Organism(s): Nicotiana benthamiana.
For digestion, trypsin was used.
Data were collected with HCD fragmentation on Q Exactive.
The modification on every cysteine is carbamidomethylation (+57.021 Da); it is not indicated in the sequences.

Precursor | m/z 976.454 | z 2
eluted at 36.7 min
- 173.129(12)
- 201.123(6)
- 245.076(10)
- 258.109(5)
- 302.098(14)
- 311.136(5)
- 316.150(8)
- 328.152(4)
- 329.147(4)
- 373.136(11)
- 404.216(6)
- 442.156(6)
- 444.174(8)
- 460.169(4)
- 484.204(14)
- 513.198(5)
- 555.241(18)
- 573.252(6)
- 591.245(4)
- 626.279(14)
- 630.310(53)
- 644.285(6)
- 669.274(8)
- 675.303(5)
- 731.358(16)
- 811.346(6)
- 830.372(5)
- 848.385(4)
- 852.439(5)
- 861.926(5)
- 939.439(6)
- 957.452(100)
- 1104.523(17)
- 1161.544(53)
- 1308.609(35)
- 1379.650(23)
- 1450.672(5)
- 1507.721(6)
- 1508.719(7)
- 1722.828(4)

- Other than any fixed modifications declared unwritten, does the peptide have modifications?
  None.

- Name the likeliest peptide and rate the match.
  SIDEGAAFGFPETPEDAAK
Estimated confidence: 0.99

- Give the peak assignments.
  957.45 (y9), 1161.54 (y11), 630.31 (y6), 1308.61 (y12), 1379.65 (y13), 555.24 (b6-H2O), 1104.52 (y10), 731.36 (y7), 626.28 (b7-H2O), 302.10 (internal-DEG), 484.20 (b5-H2O), 173.13 (a2), 373.14 (internal-DEGA), 245.08 (internal-DE), 316.15 (b3), 669.27 (internal-PETPED), 1508.72 (y15 13C), 1507.72 (y15), 644.29 (b7), 404.22 (y4), 201.12 (b2), 573.25 (b6), 939.44 (y9-H2O), 830.37 (b9-H2O), 1450.67 (y14), 258.11 (internal-EGA), 329.15 (internal-EGAA), 328.15 (internal-PET), 848.39 (b9)

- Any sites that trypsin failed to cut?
  Zero.

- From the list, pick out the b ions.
  b2, b3, b6, b7 and b9.

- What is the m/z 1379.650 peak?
  For m/z 1379.650, the assignment is y13: the last 13 residues (AFGFPETPEDAAK), charge 1+.

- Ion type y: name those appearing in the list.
  y4, y6, y7, y9, y10, y11, y12, y13, y14 and y15.